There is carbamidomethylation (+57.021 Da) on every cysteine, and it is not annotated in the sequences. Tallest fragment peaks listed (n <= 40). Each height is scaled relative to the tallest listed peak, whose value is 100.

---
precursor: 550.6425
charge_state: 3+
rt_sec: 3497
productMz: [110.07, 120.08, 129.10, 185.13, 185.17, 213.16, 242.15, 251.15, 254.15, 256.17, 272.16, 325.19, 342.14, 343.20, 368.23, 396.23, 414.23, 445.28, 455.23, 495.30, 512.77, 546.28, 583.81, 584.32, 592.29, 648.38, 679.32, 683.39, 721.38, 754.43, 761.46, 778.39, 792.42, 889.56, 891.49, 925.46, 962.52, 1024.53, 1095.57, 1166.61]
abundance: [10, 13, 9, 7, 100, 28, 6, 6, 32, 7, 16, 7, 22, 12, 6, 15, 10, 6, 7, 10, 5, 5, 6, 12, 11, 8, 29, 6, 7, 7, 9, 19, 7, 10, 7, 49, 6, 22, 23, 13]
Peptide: VLGTLAAVFVSHLHAD
Chance of being right: 0.99
Matched intensity: 75%
Bonds covered: 10 of 15
Source protein: Zinc phosphodiesterase ELAC protein 2 (ELAC2, Q9BQ52)
Location: 535-550
Stretches of unproven order: V1-L2, G3-L5, H14-D16
Peak identities: y3 = 342.14; y4 = 455.23; y5 = 592.29; y6 = 679.32; y7 = 778.39; y8 = 925.46; y9 = 1024.53; y9^2 = 512.77; y10 = 1095.57; y11 = 1166.61; y11^2 = 583.81; b2 = 213.16; a2 = 185.17; internal LA = 185.13; internal AAV = 242.15; internal HL = 251.15; internal LGT-18 = 254.15; internal LAA = 256.17; internal LGT = 272.16; internal GTLA = 343.20; immonium H = 110.07; immonium F = 120.08

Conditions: The specimen is from Homo sapiens. Spectra were acquired by HCD fragmentation.